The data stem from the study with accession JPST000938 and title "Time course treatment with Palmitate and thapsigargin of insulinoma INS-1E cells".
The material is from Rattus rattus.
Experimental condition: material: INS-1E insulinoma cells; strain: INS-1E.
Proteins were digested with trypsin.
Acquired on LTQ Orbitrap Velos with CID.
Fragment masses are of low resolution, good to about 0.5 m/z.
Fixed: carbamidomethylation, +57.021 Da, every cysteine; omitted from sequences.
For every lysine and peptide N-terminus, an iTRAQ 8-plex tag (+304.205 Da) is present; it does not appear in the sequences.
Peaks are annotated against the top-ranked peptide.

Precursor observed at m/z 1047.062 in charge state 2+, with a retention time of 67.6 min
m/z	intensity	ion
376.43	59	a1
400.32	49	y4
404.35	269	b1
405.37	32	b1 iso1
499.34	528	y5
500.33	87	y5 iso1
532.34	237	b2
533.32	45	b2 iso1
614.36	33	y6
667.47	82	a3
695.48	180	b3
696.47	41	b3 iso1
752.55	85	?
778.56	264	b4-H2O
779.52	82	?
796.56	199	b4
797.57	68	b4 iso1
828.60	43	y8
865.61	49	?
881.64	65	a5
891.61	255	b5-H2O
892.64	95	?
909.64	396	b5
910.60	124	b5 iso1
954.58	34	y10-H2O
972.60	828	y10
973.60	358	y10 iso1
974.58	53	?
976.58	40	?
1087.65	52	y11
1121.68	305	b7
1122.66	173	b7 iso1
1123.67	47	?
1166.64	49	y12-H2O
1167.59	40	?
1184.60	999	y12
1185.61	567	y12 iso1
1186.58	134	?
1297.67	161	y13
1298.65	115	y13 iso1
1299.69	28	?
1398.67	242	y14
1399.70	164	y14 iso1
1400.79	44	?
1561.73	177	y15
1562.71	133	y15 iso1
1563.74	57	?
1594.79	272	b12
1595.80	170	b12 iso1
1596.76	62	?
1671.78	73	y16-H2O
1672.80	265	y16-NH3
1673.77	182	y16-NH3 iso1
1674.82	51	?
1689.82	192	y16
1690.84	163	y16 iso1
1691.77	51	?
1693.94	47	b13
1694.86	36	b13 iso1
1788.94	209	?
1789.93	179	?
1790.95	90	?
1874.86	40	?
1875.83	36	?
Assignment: VQYTLPDGSTLDVGPAR
Reliability: firm, 99%
Formula: C85[13C]7H149N24[15N]O30; Cleavages seen: 11 of 16; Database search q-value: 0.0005; Protein: Beta-centractin (Actr1b, B2RYJ7); Measured neutral mass: 2092.109 Da